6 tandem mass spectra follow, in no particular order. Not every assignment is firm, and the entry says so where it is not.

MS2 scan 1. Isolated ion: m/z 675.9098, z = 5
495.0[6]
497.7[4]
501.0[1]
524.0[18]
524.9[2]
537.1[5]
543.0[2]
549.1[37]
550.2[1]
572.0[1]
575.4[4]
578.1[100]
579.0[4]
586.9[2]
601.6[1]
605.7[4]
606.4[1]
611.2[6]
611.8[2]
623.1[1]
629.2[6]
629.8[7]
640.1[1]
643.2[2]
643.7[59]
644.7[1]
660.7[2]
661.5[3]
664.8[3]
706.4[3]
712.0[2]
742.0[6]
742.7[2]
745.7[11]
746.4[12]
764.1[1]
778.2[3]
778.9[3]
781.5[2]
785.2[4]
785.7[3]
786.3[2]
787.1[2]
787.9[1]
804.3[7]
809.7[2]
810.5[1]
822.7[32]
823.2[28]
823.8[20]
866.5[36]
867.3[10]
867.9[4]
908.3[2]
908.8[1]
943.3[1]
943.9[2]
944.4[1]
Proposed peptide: DSPEPGAGLGIGDMAFEGDM(ox)GAAGGDGELGSPLRR
How sure: 60%
What each peak is: y18+++ (578.1), b17++ (822.7), y18++ (866.5)

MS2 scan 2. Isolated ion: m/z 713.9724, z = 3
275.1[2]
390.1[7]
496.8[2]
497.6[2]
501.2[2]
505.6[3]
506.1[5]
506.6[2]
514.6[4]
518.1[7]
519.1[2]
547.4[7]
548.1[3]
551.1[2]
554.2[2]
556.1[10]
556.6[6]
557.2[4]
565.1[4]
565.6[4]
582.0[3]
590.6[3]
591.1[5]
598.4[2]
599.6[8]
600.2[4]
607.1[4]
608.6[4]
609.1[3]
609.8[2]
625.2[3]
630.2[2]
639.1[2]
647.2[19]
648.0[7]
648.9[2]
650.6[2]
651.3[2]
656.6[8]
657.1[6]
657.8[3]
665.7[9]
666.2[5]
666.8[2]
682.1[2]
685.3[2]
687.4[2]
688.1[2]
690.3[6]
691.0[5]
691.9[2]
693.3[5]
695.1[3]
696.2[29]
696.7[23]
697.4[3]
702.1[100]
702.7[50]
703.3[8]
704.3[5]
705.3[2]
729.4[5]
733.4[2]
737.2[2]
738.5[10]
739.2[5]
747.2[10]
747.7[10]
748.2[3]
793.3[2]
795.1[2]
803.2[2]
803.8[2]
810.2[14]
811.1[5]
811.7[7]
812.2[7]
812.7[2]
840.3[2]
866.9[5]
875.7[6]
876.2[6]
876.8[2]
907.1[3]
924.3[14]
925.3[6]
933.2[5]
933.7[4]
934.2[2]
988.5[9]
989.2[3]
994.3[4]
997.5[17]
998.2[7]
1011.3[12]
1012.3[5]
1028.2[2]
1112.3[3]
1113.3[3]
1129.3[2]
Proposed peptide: QDGHLWCSTTSNYEQDQK
How sure: 99%
Mods: none
Bonds covered: 11 of 17
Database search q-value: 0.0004
Protein match: Fibronectin (FN1, P02751)
Order not fixed by the main ion series: Q1-L5, S8-T9, Q17-K18
What each peak is: y2 (275.1), y3 (390.1), b9++ (514.6), y4 (518.1), y4 isotope (519.1), b5 (551.1), b10-H2O++ (556.1), y5-NH3 (630.2), y5 (647.2), y5 isotope (648.0), b12-H2O++ (656.6), b12++ (665.7), y12++ (702.1), b6 (737.2), b13-H2O++ or b13-NH3++ (738.5), b13++ (747.2), y6 (810.2), y6 isotope (811.1), b7 (840.3), y7 (924.3), y7 isotope (925.3), b17-H2O++ (988.5), y8-NH3 (994.3), b17++ or y17-H2O++ (997.5), y8 (1011.3), y8 isotope (1012.3), b10 (1129.3)

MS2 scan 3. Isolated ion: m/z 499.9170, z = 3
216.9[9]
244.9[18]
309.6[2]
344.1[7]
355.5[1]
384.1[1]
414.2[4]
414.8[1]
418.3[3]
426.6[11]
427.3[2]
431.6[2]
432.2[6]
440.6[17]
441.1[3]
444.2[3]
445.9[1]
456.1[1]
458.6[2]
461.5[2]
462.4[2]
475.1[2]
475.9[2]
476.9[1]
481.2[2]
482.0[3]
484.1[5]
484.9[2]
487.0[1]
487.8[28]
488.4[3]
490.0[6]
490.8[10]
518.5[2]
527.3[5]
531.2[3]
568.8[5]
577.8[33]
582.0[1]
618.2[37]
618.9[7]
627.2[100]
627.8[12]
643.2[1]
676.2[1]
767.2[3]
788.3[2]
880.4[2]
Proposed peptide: FLGDGM(ox)GVSTVTAAR
How sure: 90%
Mods: oxidation on M6
Bonds covered: 6 of 14
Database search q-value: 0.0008
Order not fixed by the main ion series: F1-D4, M6-S9, T12-A13, A14-R15
What each peak is: b4++ (216.9), y6++ (309.6), y4 (418.3), b9++ (440.6), b5 (490.0), b10++ (490.8), y6 (618.2), b13++ (627.2), b9 (880.4)

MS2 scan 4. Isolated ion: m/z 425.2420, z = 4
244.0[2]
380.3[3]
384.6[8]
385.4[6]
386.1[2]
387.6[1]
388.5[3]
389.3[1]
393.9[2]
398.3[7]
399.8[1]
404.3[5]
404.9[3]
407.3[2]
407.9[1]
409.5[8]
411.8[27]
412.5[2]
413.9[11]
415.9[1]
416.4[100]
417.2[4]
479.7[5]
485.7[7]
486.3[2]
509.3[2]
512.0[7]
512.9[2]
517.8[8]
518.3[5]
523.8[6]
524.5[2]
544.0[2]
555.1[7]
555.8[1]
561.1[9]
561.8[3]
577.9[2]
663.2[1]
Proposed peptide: EIQLKTGQEEGLKPK
How sure: 90%
Mods: none
Bonds covered: 0 of 14
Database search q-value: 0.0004
Protein match: Kinesin-like protein KIF27 (KIF27, Q86VH2)
Order not fixed by the main ion series: E1-K15
What each peak is: y14-H2O+++ or b14+++ (517.8)

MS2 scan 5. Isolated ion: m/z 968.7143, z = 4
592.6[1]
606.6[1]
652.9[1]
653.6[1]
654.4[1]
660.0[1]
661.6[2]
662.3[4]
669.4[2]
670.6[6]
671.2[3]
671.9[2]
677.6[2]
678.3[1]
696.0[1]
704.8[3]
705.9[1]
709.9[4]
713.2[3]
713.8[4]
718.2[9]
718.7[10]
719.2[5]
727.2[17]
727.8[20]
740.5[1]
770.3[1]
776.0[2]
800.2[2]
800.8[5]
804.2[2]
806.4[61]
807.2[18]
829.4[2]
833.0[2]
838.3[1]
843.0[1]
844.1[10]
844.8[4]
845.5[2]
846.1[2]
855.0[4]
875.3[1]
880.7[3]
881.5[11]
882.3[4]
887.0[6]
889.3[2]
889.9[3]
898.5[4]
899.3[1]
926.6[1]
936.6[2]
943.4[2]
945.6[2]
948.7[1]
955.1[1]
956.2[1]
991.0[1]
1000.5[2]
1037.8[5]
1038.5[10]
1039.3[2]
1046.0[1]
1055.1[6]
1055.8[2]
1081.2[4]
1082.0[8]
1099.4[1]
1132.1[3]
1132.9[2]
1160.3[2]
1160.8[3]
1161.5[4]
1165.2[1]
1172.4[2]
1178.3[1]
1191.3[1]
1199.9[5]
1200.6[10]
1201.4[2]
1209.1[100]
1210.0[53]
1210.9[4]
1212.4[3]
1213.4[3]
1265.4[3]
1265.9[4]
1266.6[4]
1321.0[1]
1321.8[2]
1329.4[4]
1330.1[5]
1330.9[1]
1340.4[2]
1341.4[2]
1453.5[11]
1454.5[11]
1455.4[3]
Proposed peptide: SFNNHRPM(ox)DPEVIAQDIEATM(ox)NSALNELRELER
How sure: 85%
Mods: oxidation on M8 and oxidation on M21
Bonds covered: 1 of 32
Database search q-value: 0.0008
Protein match: SLIT-ROBO Rho GTPase-activating protein 2 (SRGAP2, O75044)
Order not fixed by the main ion series: S1-A19, T20-R33
What each peak is: b19+++ (727.8)

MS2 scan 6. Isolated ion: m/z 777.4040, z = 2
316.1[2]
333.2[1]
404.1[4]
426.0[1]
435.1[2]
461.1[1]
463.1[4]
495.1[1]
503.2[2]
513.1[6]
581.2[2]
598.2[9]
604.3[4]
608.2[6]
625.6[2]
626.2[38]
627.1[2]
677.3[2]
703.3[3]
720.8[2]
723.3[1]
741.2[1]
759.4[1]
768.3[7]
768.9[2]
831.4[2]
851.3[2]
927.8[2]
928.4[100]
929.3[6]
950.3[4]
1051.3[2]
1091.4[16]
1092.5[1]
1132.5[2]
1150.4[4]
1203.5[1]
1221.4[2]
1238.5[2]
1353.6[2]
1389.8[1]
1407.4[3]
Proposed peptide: GASTVSSSSSTKVDLK
How sure: 65%
Not ruled out: MIPGNPSPGADLAVSK, probability 10%
What each peak is, assuming the first: b6 (503.2), b8 (677.3), y6 (703.3), p-H2O++ (768.3), b10 (851.3)

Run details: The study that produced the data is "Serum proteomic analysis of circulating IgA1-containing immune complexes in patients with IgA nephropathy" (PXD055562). Species sampled: Homo sapiens. The protein sample was treated with trypsin for digestion. Mass spectrometer: LTQ Orbitrap Velos. Expect fragment mass errors of up to 0.5 m/z.